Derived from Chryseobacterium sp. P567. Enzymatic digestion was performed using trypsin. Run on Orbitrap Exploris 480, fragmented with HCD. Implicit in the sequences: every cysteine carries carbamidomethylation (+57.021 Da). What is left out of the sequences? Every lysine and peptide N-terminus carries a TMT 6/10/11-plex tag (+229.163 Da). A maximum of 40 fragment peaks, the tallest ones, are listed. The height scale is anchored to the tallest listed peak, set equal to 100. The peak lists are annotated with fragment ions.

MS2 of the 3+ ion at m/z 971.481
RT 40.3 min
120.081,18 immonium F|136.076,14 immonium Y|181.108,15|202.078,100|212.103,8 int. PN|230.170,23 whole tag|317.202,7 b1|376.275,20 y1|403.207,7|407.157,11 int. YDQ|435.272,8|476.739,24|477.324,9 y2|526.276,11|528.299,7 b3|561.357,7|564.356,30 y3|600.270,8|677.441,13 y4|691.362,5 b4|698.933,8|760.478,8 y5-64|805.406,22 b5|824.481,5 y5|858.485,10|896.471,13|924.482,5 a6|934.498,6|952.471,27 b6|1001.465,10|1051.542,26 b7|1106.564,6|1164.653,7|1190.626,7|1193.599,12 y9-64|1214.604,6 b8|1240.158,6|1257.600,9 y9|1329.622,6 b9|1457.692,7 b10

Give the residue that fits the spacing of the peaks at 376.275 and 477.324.
The gap equals 101.049 and corresponds to threonine (T), which has a residue mass of 101.048.

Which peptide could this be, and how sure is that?
SPNYNFVYDQVVSCGEM[+15.9949]ISTK - 0.99

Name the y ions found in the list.
y1, y2, y3, y4, y5 and y9.

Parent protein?
Aspartokinase (EG352_09355, A0A1Z3W3C3, Chryseobacterium indologenes), residues 104 to 124 (not unique: other genes encoding it, 2).

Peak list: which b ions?
b1, b3, b4, b5, b6, b7, b8, b9 and b10.

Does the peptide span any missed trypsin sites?
None present.